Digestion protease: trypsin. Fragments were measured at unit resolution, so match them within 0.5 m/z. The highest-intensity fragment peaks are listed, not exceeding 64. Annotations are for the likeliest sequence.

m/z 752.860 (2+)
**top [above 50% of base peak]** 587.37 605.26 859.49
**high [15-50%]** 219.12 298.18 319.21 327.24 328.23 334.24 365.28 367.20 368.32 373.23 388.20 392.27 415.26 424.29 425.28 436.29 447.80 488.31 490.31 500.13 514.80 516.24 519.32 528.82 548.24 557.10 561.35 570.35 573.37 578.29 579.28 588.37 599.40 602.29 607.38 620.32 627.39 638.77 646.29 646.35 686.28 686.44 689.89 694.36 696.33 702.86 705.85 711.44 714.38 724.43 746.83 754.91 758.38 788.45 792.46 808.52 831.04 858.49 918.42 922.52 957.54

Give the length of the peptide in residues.
Its length is 14 residues.

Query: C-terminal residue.
Residue: arginine (R).

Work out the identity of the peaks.
490.31,y4+
587.37,y5+ +P
686.44,y6+ +V
858.49,y8+ +GD
957.54,y9+ +V
646.29,y12++ +MSD
548.24,b5+
918.42,b9+
570.35,y5-NH3+
415.26,b4-H2O+
588.37,y5+ 13C

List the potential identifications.
VDMSDVGDVPMALR
Confidence: 99%

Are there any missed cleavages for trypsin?
None.